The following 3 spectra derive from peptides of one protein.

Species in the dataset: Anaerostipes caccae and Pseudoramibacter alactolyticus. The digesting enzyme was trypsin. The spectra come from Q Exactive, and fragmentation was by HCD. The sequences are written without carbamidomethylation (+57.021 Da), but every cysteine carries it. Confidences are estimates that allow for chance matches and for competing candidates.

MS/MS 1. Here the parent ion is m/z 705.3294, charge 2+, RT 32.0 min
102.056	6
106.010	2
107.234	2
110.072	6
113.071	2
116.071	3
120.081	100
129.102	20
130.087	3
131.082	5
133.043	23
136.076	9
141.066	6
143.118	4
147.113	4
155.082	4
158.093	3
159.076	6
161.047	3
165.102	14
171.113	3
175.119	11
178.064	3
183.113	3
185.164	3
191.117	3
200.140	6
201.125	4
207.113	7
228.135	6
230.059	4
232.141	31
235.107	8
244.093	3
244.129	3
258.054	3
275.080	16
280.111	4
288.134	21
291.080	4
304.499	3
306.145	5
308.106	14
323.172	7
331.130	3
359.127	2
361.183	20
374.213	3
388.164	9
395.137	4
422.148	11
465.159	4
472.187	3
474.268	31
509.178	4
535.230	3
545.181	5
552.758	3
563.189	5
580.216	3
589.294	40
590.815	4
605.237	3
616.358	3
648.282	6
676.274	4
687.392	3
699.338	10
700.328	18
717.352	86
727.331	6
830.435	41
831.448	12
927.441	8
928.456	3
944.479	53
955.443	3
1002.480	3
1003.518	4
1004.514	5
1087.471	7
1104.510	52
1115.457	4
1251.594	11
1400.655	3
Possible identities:
#1 ASFCNIQDLEGR, confident, 99%
Fragment annotation:
m/z 120.08: imm. F
m/z 717.35: y6
m/z 944.48: y8
m/z 1104.51: y9
m/z 830.44: y7
m/z 589.29: y5
m/z 474.27: y4
m/z 232.14: y2
m/z 133.04: imm. C(cam)
m/z 288.13: b3-H2O
m/z 361.18: y3
m/z 700.33: y6-NH3
m/z 275.08: CN internal
m/z 308.11: FC internal
m/z 175.12: y1
m/z 422.15: FCN internal
m/z 699.34: y6-H2O
m/z 388.16: CNI internal
m/z 235.11: SF internal
m/z 207.11: SF-CO internal
m/z 200.14: NI-CO internal
m/z 102.06: imm. E
m/z 159.08: b2
m/z 228.14: NI internal
m/z 141.07: b2-H2O
m/z 131.08: a2
m/z 306.15: b3
m/z 563.19: b5-NH3
m/z 280.11: FC-CO internal
m/z 395.14: SFC internal
m/z 676.27: b6-NH3
m/z 509.18: SFCN internal
m/z 244.09: QD internal
m/z 535.23: FCNI internal
m/z 580.22: b5
m/z 552.76: y9(2+)
m/z 158.09: y1-NH3

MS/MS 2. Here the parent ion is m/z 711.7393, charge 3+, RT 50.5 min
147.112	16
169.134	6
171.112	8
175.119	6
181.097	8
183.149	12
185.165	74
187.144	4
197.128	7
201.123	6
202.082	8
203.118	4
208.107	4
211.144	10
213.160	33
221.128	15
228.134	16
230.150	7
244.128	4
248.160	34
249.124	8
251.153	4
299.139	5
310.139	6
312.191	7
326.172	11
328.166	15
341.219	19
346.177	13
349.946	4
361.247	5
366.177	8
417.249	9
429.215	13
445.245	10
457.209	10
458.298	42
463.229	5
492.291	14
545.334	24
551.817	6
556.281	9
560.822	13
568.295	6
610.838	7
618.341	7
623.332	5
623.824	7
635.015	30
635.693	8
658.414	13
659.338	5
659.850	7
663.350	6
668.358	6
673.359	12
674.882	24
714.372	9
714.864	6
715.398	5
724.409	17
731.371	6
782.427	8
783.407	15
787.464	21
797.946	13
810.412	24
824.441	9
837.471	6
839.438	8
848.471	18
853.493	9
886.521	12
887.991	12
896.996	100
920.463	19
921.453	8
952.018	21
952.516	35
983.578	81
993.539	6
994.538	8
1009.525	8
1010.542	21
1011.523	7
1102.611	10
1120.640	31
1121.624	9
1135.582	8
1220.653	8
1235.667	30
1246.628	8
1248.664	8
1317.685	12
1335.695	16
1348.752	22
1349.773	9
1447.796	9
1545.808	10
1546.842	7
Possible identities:
#1 LVQPTFVLDHPVEISPLTK, confident, 99%
Fragment annotation:
m/z 897.00: y16(2+)
m/z 983.58: y9
m/z 185.17: a2
m/z 458.30: y4
m/z 952.52: y17-NH3(2+)
m/z 248.16: y2
m/z 213.16: b2
m/z 1120.64: y10
m/z 1235.67: y11
m/z 545.33: y5
m/z 674.88: y12(2+)
m/z 1348.75: y12
m/z 787.46: y7
m/z 952.02: y17-H2O(2+)
m/z 341.22: b3
m/z 848.47: y15(2+)
m/z 724.41: y13(2+)
m/z 228.13: VQ internal
m/z 147.11: y1
m/z 328.17: PTF-H2O internal
m/z 221.13: TF-CO internal
m/z 492.29: y9(2+)
m/z 346.18: PTF internal
m/z 797.95: y14(2+)
m/z 560.82: y10(2+)
m/z 658.41: y6
m/z 886.52: y8
m/z 887.99: y16-H2O(2+)
m/z 183.15: PL-CO internal
m/z 673.36: PTFVLD internal
m/z 326.17: PVE internal
m/z 445.25: PTFV internal
m/z 211.14: PL internal
m/z 249.12: TF internal
m/z 366.18: LDH internal
m/z 230.15: y2-H2O
m/z 618.34: y11(2+)
m/z 312.19: PLT internal
m/z 197.13: PV internal
m/z 169.13: PV-CO internal
m/z 201.12: IS internal
m/z 551.82: y10-H2O(2+)
m/z 715.40: y13-H2O(2+)
m/z 463.23: LDHP internal
m/z 361.25: y3

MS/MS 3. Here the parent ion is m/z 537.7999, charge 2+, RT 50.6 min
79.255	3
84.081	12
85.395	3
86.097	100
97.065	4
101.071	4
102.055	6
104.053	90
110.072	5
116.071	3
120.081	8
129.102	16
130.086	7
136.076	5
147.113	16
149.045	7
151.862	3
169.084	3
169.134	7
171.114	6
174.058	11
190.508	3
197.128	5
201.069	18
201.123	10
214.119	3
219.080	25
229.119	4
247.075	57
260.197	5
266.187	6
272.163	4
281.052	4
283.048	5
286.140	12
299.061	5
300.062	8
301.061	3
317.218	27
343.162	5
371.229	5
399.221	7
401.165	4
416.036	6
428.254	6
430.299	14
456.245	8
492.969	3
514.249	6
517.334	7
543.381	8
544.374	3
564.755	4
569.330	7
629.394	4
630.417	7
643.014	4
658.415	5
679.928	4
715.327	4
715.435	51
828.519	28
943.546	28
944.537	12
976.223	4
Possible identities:
#1 MDIGDIIGIK, confident, 99%
Fragment annotation:
m/z 86.10: imm. L/I
m/z 104.05: imm. M
m/z 247.08: b2
m/z 715.44: y7
m/z 828.52: y8
m/z 943.55: y9
m/z 317.22: y3
m/z 219.08: a2
m/z 129.10: y1-H2O
m/z 147.11: y1
m/z 430.30: y4
m/z 84.08: imm. K-NH3
m/z 286.14: DIG internal
m/z 201.12: DI-CO internal
m/z 543.38: y5
m/z 130.09: y1-NH3
m/z 399.22: IGDI internal
m/z 171.11: IG internal
m/z 658.42: y6
m/z 260.20: y2
m/z 229.12: DI internal
m/z 401.17: DIGD internal

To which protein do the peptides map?
Lysine--tRNA ligase (lysS, B0M9C2, Anaerostipes caccae).

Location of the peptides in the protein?
ASFCNIQDLEGR (71-82), MDIGDIIGIK (103-112), LVQPTFVLDHPVEISPLTK (370-388).

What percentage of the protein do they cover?
Out of 637 residues, 41; that is 6%.